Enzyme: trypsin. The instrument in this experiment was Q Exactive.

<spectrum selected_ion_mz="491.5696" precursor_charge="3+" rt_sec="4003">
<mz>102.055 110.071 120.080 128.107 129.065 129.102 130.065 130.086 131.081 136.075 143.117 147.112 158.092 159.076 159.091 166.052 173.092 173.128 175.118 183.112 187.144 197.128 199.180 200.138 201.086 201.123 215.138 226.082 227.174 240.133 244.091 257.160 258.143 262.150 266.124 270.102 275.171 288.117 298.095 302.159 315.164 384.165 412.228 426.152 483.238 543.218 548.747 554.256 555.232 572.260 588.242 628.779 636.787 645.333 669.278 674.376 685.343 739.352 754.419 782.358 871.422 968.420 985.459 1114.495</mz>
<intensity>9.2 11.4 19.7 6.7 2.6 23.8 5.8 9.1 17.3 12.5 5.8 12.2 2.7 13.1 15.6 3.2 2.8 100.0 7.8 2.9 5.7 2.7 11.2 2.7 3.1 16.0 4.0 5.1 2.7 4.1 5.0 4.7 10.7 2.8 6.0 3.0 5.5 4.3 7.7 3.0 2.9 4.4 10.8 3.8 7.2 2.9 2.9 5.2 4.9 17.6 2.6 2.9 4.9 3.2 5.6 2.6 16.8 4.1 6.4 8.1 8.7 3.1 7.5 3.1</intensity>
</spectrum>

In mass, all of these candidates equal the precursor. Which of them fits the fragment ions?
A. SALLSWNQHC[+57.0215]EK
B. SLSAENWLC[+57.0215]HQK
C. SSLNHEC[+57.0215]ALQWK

The peptide is SLSAENWLC[+57.0215]HQK (B).

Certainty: confident
Matched peaks:
147.112: y1+
275.171: y2+
412.228: y3+
572.260: y4+
685.343: y5+
871.422: y6+
985.459: y7+
1114.495: y8+
636.787: y10++
201.123: b2+
129.102: y1-H2O+
130.086: y1-NH3+
257.160: y2-H2O+
258.143: y2-NH3+
555.232: y4-NH3+
548.747: y8-H2O++
183.112: b2-H2O+
173.128: a2+
131.081: internal SA-CO
159.076: internal SA
173.092: internal AE-CO
201.086: internal AE
226.082: internal EN-H2O
244.091: internal EN
266.124: internal HQ
270.102: internal C[+57.0215]H-CO
288.117: internal SAE
298.095: internal C[+57.0215]H
426.152: internal C[+57.0215]HQ
102.055: imm(E)
110.071: imm(H)
159.091: imm(W)